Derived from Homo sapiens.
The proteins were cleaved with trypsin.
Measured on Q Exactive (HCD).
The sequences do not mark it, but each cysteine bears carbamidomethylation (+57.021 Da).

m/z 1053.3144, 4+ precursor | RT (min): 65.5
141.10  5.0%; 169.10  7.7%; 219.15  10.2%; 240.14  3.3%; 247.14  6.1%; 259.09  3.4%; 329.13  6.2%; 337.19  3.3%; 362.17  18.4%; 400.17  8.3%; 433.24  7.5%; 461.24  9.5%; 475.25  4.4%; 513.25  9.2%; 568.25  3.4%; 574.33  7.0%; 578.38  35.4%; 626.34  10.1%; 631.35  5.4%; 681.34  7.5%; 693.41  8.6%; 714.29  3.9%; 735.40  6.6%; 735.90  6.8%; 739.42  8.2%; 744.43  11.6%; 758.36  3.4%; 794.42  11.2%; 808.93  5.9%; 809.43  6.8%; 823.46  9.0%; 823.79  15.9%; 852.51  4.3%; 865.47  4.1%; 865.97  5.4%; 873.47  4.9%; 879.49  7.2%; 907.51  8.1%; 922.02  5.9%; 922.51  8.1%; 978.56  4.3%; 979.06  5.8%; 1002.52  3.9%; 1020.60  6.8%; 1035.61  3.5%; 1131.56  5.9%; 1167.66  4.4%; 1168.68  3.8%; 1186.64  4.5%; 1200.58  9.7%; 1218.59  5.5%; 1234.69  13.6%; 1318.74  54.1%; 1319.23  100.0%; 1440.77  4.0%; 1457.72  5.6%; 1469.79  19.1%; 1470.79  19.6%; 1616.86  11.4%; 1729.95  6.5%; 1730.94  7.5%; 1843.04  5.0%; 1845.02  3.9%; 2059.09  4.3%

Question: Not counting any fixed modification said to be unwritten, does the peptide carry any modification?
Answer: Yes, deamidation on N34.

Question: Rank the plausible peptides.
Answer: FVDVLGLEEESLGSVPAPACALLLLFPLTAQHEN[+0.9840]FRKK [very strong]

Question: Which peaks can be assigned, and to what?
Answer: 141.10 is int(PA-28); 169.10 is int(PA); 219.15 is a2; 240.14 is int(APA); 247.14 is b2; 259.09 is int(EE); 329.13 is int(PAC); 337.19 is int(PAPA); 362.17 is b3; 400.17 is int(APAC); 433.24 is a4; 461.24 is b4; 513.25 is int(PACAL); 568.25 is int(PAPACA); 574.33 is b5; 578.38 is y4; 626.34 is int(PACALL); 631.35 is b6; 693.41 is y5; 735.40 is y12^2; 735.90 is y12^2 isotope; 744.43 is b7; 808.93 is y13^2; 809.43 is y13^2 isotope; 823.46 is y21^3; 823.79 is y21^3 isotope; 865.47 is y14^2; 865.97 is y14^2 isotope; 873.47 is b8; 879.49 is y23^3; 922.02 is y15^2; 922.51 is y15^2 isotope; 978.56 is y16^2; 979.06 is y16^2 isotope; 1002.52 is b9; 1131.56 is b10; 1200.58 is b11-18; 1218.59 is b11; 1234.69 is y21^2; 1318.74 is y23^2; 1319.23 is y23^2 isotope; 1457.72 is b14-18; 1469.79 is y12; 1470.79 is y12 isotope; 1616.86 is y13; 1729.95 is y14; 1730.94 is y14 isotope; 1843.04 is y15